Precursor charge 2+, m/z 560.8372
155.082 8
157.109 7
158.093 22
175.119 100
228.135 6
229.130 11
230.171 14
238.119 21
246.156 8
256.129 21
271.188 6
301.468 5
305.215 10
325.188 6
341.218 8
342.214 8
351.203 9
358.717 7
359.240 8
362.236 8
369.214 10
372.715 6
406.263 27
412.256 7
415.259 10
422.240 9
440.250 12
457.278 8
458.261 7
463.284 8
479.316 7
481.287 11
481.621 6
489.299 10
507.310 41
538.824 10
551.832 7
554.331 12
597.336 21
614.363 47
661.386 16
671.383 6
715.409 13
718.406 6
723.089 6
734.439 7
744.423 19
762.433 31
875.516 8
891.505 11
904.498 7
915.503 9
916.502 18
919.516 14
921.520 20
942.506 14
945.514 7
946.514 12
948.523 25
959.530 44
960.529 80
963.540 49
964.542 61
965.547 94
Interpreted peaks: 175.12 = y1, 246.16 = y2, 359.24 = y3, 614.36 = y6, 715.41 = y7, 406.26 = b1, 507.31 = b2, 661.39 = b4, 762.43 = b5, 875.52 = b6, 157.11 = y1-H2O, 158.09 = y1-NH3, 229.13 = y2-NH3, 342.21 = y3-NH3, 597.34 = y6-NH3, 489.30 = b2-H2O, 744.42 = b5-H2O, 479.32 = a2, 734.44 = a5, 551.83 = p-H2O 2+, 238.12 = internal TPG-H2O, 256.13 = internal TPG, 369.21 = internal PGTL, 440.25 = internal PGTLA, 305.22 = intact tag
Candidates, best first:
  [TMTpro]-TTPGTLAR [0.99]
Modified residues: a TMTpro tag on the N-terminus
Calculated mass: 1119.6573 Da
Explained intensity: 43%
Bonds covered: 6 of 7
Source protein: Cleavage and polyadenylation specificity factor subunit 2 (Cpsf2, O35218)
Location: 359-366

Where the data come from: Sampled organism(s): Mus musculus. The study looks for mechanisms of therapeutic escape in CRLF2-rearranged Ph-like acute lymphoblastic leukemia patient-derived xenografts treated in vivo with the JAK inhibitor ruxolitinib. Leukemia cells harvested at five treatment timepoints from two xenograft models were combined in one TMT16 phosphoproteomics pool. The pool was fractionated, and each run is one fraction. Recorded for this sample: run type: fraction series; material: leukemia cells from xenograft; health: CRLF2-rearranged Ph-like B-cell acute lymphoblastic leukemia; treatment: ruxolitinib in vivo; extract: TiO2 phosphopeptide enrichment; mixed channels: ruxolitinib 0, 3, 7, 28, 56 days in two xenograft models; fraction: 20. enzyme=trypsin. For these measurements the instrument was Q Exactive HF and fragmentation was done by HCD.